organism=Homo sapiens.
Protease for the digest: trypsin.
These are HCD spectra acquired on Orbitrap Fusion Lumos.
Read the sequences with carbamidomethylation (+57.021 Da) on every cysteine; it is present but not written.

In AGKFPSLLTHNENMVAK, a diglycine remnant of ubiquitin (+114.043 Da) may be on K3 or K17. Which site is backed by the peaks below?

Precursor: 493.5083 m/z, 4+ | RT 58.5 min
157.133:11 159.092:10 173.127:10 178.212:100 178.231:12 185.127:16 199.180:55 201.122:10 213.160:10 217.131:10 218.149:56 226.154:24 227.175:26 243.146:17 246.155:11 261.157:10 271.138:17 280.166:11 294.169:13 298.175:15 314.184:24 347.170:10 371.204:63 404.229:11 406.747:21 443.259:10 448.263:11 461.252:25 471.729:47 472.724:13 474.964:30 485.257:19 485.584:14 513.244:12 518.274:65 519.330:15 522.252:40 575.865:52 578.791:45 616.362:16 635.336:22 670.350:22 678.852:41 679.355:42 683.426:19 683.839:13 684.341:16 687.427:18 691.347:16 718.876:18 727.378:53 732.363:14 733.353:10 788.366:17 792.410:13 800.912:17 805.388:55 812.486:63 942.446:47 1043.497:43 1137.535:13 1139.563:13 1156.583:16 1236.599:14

When tested against y2 at 218.149, b3 at 371.204 and b4 at 518.274, the placement at K3 holds and the placement at K17 does not. The position is K3, as in AGK[+114.0429]FPSLLTHNENMVAK.

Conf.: 99%
Identified fragments: 218.149 y2, 448.263 y4, 691.347 y6, 805.388 y7, 942.446 y8, 471.729 y8++, 1043.497 y9, 522.252 y9++, 1156.583 y10, 578.791 y10++, 635.336 y11++, 678.852 y12++, 727.378 y13++, 485.257 y13+++, 800.912 y14++, 371.204 b3, 518.274 b4, 201.122 y2-NH3, 788.366 y7-NH3, 513.244 y9-H2O++, 1139.563 y10-NH3, 684.341 b6-H2O, 199.180 int(LL-CO), 227.175 int(LL), 280.166 int(PSL-H2O), 298.175 int(PSL), 679.355 y12++ isotope